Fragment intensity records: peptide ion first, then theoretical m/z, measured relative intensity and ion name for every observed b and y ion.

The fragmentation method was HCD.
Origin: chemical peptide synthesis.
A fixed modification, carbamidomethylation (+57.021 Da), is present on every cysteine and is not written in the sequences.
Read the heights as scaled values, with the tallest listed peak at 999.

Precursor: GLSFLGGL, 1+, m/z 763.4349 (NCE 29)
132.102	205	y1
171.113	164	b2
189.123	178	y2
246.145	246	y3
258.145	315	b3
359.229	862	y4
405.213	999	b4
506.297	287	y5
518.297	862	b5
575.319	356	b6
593.329	246	y6
632.340	219	b7

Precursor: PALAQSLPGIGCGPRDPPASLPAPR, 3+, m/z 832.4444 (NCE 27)
169.097	270	b2
282.181	290	b3
353.218	180	b4
440.262	10	y4
481.277	130	b5
568.309	70	b6
665.865	10	y13(2+)
681.393	80	b7
774.391	80	y15(2+)
795.906	40	b16(2+)
830.933	10	y16(2+)
859.444	40	y17(2+)
905.520	270	y9
907.970	999	y18(2+)
964.512	150	y19(2+)
1008.028	330	y20(2+)
1072.057	220	y21(2+)
1107.576	220	y22(2+)
1164.118	80	y23(2+)
1165.603	20	b12
1199.637	30	y24(2+)

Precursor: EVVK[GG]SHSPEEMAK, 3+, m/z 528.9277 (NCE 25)
147.113	50	y1
218.150	30	y2
229.118	120	b2
349.190	30	y3
352.668	80	y6(2+)
396.184	50	y7(2+)
464.713	30	y8(2+)
478.233	30	y4
508.229	320	y9(2+)
554.275	20	b9(2+)
607.276	20	y5
629.298	619	y10(2+)
678.832	999	y11(2+)
704.328	220	y6
719.835	20	b12(2+)
728.367	50	y12(2+)
791.360	120	y7
928.419	20	y8
1015.451	30	y9

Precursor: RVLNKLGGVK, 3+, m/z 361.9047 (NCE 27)
147.113	270	y1
237.158	80	y5(2+)
246.181	60	y2
256.177	170	b2
301.205	50	y6(2+)
303.203	80	y3
306.203	20	b5(2+)
358.227	20	y7(2+)
360.224	999	y4
362.745	290	b6(2+)
369.261	380	b3
391.256	30	b7(2+)
469.301	60	b9(2+)
473.308	539	y5
483.304	400	b4
601.403	60	y6
611.399	509	b5
715.446	30	y7
724.483	20	b6
838.526	20	b8

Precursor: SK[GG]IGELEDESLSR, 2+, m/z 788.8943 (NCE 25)
175.119	40	y1
262.151	50	y2
330.177	380	b2
375.235	30	y3
443.261	500	b3
462.267	90	y4
500.283	60	b4
591.310	100	y5
624.309	20	y11(2+)
629.325	120	b5
706.337	120	y6
742.409	100	b6
745.378	70	y12(2+)
835.379	190	y7
871.452	60	b7
948.463	280	y8
986.479	30	b8
1077.506	110	y9
1115.521	30	b9
1134.527	999	y10
1202.554	20	b10
1247.611	829	y11
1315.638	20	b11

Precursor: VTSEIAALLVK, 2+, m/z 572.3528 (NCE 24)
147.113	70	y1
201.123	689	b2
246.181	60	y2
288.155	10	b3
359.265	70	y3
364.257	20	y7(2+)
417.198	130	b4
472.295	110	y9(2+)
472.349	40	y4
522.819	150	y10(2+)
530.282	90	b5
543.386	150	y5
601.319	30	b6
614.424	460	y6
672.356	20	b7
727.508	310	y7
785.440	30	b8
856.550	150	y8
898.524	30	b9
943.582	999	y9
997.593	20	b10
1044.630	180	y10

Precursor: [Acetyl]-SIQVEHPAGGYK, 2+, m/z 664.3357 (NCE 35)
147.113	180	y1
243.134	150	b2
310.176	60	y2
367.198	60	y3
371.193	230	b3
424.219	200	y4
470.261	110	b4
479.243	30	y9(2+)
495.256	130	y5
591.283	30	b11(2+)
592.309	999	y6
599.814	40	y11(2+)
729.368	170	y7
736.362	60	b6
858.410	210	y8
957.479	240	y9
1085.537	80	y10

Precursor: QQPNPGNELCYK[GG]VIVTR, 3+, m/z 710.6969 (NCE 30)
175.119	70	y1
257.124	220	b2
276.167	110	y2
375.235	210	y3
415.266	40	y6(2+)
468.220	20	b4
488.319	250	y4
496.798	80	y7(2+)
576.813	70	y8(2+)
587.388	290	y5
633.355	30	y9(2+)
697.877	10	y10(2+)
736.337	10	b7
754.898	20	y11(2+)
783.409	30	y12(2+)
829.525	160	y6
831.935	999	y13(2+)
888.957	60	y14(2+)
937.483	340	y15(2+)
978.464	10	b9
992.589	200	y7
1152.619	230	y8
1265.703	90	y9
1394.746	30	y10
1508.789	20	y11
1565.810	10	y12
1662.863	30	y13

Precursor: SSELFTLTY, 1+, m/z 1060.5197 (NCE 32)
175.071	150	b2
182.081	60	y1
283.129	330	y2
304.114	999	b3
396.213	20	y3
417.198	629	b4
497.261	20	y4
564.266	110	b5
665.314	100	b6
778.398	20	b7
879.446	10	b8